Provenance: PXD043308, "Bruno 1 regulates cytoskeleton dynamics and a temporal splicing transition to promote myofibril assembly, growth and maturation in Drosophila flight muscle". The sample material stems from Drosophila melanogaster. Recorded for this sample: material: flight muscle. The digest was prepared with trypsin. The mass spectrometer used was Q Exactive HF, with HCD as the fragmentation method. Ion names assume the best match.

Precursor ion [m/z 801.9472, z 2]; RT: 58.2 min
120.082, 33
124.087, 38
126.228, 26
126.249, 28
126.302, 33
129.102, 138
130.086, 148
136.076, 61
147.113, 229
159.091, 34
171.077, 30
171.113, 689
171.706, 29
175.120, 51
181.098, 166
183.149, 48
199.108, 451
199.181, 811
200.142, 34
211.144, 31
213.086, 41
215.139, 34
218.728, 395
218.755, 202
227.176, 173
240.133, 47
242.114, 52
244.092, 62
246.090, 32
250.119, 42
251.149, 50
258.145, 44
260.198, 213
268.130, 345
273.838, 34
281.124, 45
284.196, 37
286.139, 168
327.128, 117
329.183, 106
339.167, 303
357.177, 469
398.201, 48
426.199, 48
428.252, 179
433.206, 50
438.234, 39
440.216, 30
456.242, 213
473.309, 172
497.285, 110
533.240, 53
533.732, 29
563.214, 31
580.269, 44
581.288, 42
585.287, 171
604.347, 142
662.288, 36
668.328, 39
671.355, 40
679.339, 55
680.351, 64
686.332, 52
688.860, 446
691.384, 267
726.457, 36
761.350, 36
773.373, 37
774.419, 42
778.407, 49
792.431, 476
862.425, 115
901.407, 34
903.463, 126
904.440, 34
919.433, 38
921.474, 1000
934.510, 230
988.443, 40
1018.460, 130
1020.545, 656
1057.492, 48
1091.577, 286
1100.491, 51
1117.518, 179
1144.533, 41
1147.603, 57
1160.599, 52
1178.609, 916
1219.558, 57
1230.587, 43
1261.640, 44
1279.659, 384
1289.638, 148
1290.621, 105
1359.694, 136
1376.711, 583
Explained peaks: y1-H2O 129.102; y1-NH3 130.086; y1 147.113; int(AV) 171.113; int(PT-H2O) 181.098; int(IP-CO) 183.149; int(PT) 199.108; a2 199.181; int(IP) 211.144; b2 227.176; int(SAV-H2O) 240.133; int(MN) 246.090; int(SAV) 258.145; y2 260.198; int(PTS-H2O) 268.130; int(PTS) 286.139; int(PTSA) 357.177; y4 473.309; int(PTSAVE) 585.287; y5 604.347; y13-NH3 2+ 680.351; y13 2+ 688.860; y6 691.384; y7-H2O 774.419; y7 792.431; y8-H2O 903.463; y8-NH3 904.440; y8 921.474; y9 1020.545; y10 1091.577; y11-H2O 1160.599; y11 1178.609; y12-H2O 1261.640; y12 1279.659; y13-NH3 1359.694; y13 1376.711
Potential peptides:
1. IIPTSAVETSMNVIK (confidence 0.90)
Mods: none; Calculated mass: 1601.8698 Da; Share of listed intensity explained: 69%; Bonds covered: 12 of 14; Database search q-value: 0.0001; Residues whose order the peaks leave open: N12-V13